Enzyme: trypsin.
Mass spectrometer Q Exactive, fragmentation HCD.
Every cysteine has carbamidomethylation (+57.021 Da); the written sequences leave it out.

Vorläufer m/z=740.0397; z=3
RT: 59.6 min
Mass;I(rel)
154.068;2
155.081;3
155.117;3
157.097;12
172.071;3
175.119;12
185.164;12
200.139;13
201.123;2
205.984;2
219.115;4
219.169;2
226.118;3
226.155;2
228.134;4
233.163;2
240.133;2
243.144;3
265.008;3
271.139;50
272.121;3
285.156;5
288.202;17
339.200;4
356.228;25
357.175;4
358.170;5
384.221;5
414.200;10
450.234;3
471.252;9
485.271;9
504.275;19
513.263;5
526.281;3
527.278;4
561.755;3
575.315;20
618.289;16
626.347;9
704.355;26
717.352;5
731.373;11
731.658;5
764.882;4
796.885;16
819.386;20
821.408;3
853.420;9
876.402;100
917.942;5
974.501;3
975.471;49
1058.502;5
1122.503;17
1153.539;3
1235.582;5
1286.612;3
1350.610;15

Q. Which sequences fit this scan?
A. VGNIEIK[GG]DLM[Oxidation]VGDEASELR
Reliability: confident, 99%

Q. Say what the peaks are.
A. 175.12 (y1) | 288.20 (y2) | 504.28 (y4) | 575.32 (y5) | 704.36 (y6) | 819.39 (y7) | 876.40 (y8) | 975.47 (y9) | 1122.50 (y10) | 561.76 (y10^2) | 1235.58 (y11) | 1350.61 (y12) | 796.89 (y13^2) | 853.42 (y14^2) | 917.94 (y15^2) | 157.10 (b2) | 271.14 (b3) | 384.22 (b4) | 513.26 (b5) | 626.35 (b6) | 1058.50 (y10-CH4SO) | 1286.61 (y12-CH4SO) | 764.88 (y13-CH4SO^2) | 243.14 (a3) | 356.23 (a4) | 485.27 (a5) | 172.07 (GN internal) | 200.14 (NI-CO internal) | 228.13 (NI internal) | 272.12 (VGD internal) | 285.16 (GNI internal) | 357.18 (NIE internal) | 358.17 (K[GG]D internal) | 414.20 (GNIE internal) | 471.25 (IK[GG]D internal) | 618.29 (K[GG]DLM[Oxidation] internal)

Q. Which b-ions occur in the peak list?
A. b2, b3, b4, b5 and b6.

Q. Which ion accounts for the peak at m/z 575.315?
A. Ion: y5. m/z: 575.315. Corresponds to the last 5 residues (ASELR), charge 1+.

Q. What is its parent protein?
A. Actin-related protein 2 (Actr2, P61161), residues 47 to 65 (shared; other genes: 1).